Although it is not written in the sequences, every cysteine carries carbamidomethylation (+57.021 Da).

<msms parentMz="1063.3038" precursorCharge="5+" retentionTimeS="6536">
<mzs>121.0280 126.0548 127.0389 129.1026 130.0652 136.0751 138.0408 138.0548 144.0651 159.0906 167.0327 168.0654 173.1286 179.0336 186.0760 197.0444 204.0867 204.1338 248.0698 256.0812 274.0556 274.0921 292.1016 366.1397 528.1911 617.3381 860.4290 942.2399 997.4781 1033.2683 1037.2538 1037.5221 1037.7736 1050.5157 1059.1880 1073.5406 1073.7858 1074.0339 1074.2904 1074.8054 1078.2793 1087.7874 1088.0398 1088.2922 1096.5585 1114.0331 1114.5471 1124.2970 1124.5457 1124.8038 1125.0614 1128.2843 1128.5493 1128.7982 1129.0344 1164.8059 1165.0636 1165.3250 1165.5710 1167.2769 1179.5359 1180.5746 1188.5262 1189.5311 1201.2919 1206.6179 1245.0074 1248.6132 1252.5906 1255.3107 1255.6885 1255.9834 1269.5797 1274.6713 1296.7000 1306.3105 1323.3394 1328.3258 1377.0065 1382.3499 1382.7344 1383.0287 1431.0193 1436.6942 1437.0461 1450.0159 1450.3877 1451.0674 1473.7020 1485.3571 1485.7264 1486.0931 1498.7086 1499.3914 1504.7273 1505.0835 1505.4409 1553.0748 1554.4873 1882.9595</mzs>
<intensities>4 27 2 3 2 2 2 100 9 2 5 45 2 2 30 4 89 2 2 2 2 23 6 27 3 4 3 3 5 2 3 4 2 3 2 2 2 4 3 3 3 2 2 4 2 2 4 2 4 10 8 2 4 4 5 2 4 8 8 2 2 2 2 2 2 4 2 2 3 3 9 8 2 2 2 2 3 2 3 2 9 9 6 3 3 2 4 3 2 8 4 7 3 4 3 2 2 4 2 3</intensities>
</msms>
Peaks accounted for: no assignments
First choice: no peptide assigned

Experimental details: Source organism: Homo sapiens. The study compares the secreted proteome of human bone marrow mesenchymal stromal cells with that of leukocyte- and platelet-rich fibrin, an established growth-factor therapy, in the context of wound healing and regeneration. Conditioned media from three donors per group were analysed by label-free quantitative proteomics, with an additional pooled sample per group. The protein sample was treated with trypsin for digestion. MS2 spectra: HCD, acquired on LTQ Orbitrap Elite.